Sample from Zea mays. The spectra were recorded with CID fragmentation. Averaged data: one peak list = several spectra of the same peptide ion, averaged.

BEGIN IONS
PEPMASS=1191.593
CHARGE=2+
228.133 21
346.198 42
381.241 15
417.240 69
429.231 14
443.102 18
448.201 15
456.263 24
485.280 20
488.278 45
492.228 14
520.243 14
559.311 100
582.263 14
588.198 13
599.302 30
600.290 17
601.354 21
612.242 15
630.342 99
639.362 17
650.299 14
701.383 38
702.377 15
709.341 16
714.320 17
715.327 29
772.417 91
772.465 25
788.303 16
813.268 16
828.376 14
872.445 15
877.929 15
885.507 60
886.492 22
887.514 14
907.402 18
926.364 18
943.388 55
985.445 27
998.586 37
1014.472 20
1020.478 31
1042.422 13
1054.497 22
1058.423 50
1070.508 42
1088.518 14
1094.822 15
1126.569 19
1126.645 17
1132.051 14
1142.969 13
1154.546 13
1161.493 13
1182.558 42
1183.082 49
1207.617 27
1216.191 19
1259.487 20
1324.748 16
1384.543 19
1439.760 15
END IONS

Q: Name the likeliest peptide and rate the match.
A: ELLGADDNDDPTQLIAAAAAAAQK
Chance of being right: 99%

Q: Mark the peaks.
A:
y6	559.31
y7	630.34
y9	772.42
y4	417.24
y10	885.51
b9	943.39
b10	1058.42
precursor-NH3²⁺	1183.08
y5	488.28
y3	346.20
y22²⁺	1070.51
precursor-H2O²⁺	1182.56
y8	701.38
y11	998.59
b6	599.30
y20²⁺	985.45
b13	1384.54
b9-NH3	926.36
b7	714.32
y12	1126.65
y14	1324.75
y8 13C	702.38
y15	1439.76
b8	828.38

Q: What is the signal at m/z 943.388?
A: m/z 943.388 is b9: the first 9 residues (ELLGADDND), charge 1+.

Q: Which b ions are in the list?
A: b6, b7, b8, b9, b10 and b13.